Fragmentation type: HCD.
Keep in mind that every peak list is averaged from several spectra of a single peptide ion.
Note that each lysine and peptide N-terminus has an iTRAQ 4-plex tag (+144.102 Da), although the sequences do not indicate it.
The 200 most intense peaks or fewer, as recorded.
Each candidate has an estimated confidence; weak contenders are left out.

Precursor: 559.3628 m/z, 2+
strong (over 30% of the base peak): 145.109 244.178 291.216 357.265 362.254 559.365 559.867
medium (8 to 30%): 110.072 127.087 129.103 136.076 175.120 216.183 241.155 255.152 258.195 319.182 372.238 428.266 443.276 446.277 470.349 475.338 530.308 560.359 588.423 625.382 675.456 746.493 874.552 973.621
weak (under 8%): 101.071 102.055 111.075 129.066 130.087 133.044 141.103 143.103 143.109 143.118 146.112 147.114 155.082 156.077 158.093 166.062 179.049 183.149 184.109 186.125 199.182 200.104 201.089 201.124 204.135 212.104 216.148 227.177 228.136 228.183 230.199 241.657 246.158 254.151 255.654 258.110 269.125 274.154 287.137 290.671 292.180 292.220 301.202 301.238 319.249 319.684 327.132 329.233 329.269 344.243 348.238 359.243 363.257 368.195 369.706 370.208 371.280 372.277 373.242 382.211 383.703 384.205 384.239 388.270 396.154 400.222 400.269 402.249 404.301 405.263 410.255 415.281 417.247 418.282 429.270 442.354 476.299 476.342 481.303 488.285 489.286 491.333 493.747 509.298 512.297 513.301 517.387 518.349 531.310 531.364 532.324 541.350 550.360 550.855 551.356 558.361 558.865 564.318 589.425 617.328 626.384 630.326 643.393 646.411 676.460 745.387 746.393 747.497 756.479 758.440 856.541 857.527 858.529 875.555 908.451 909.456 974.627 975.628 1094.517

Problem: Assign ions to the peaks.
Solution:
291.216	y1 +K
362.254	y2 +A
475.338	y3 +L
588.423	y4 +L
675.456	y5 +S
746.493	y6 +A
874.552	y7 +Q
244.178	b1 +V
372.238	b2 +Q
443.276	b3 +A
530.308	b4 +S
643.393	b5 +L
756.479	b6 +L
856.541	y7-H2O
857.527	y7-NH3
512.297	b4-H2O
625.382	b5-H2O
216.183	a1
344.243	a2
415.281	a3
550.360	parent-H2O^2
550.855	parent-NH3^2
559.365	parent^2
269.125	internal QAS-H2O
287.137	internal QAS
400.222	internal QASL
101.071	imm. Q
145.109	cleaved tag
146.112	cleaved tag M+1
292.220	y1 M+1
363.257	y2 M+1
373.242	b2 M+1
476.342	y3 M+1
513.301	b4-H2O M+1
531.310	b4 M+1
551.356	parent-NH3^2 M+1
559.867	parent^2 M+1
589.425	y4 M+1
626.384	b5-H2O M+1
676.460	y5 M+1
747.497	y6 M+1
858.529	y7-NH3 M+1
875.555	y7 M+1

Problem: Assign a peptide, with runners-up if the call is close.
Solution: VQASLLAK
Posterior probability: 99%
Close rivals: none